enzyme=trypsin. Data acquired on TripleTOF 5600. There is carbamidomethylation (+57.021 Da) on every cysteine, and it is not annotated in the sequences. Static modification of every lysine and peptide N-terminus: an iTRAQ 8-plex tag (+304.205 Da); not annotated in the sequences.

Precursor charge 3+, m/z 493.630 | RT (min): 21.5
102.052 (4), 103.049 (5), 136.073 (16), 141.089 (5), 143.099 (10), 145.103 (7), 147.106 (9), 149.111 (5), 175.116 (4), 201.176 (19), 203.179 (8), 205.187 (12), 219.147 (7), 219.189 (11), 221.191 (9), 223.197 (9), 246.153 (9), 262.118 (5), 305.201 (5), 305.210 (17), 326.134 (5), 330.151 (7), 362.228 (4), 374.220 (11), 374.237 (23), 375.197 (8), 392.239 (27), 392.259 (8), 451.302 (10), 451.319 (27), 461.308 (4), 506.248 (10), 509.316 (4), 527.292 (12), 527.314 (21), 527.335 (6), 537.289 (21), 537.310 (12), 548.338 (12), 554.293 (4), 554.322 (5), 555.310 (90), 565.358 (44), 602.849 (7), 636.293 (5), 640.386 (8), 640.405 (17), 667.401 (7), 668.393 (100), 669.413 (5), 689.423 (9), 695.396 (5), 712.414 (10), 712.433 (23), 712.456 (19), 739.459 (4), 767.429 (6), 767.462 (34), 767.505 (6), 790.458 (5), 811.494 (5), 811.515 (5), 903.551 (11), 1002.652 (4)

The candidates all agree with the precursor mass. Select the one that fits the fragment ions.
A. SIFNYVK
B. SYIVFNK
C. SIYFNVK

SYIVFNK, option B. Compare the matched b and y ions: 2 for A, 8 for B and 4 for C.

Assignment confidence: 99%
Labelled peaks:
136.073 imm Y
262.118 internal FN
392.239 b1
451.319 y1
527.314 a2
537.289 b2-H2O
548.338 y2-NH3
555.310 b2
565.358 y2
640.405 a3
668.393 b3
695.396 y3-NH3
712.433 y3
767.462 b4
811.494 y4